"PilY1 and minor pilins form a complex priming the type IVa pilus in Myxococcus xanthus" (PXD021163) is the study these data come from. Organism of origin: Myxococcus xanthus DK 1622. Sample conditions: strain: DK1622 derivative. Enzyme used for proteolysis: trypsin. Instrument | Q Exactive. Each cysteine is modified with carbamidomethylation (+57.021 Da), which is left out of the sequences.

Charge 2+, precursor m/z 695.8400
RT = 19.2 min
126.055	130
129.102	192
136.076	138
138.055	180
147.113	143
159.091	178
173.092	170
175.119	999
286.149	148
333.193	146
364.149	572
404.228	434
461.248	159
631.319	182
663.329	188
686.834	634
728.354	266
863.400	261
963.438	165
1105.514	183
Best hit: ERLEAESCQIR, probability 0.99
PTMs: only the fixed ones
Formula: C55H95N19O21S
Calculated mass: 1389.6671 Da
Precursor error: -1.2 ppm
Bonds covered: 5 of 10
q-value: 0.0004
Order not fixed by the main ion series: L3-E4, A5-E6, S7-I10
Annotation:
126.055	130 ?
129.102	192 ?
136.076	138 ?
138.055	180 ?
147.113	143 ?
159.091	178 ?
173.092	170 ?
175.119	999 y(1)
286.149	148 b(2)
333.193	146 ?
364.149	572 ?
404.228	434 ?
461.248	159 ?
631.319	182 y(10)^2
663.329	188 y(5)
686.834	634 precursor-18^2
728.354	266 b(6)
863.400	261 y(7)
963.438	165 ?
1105.514	183 y(9)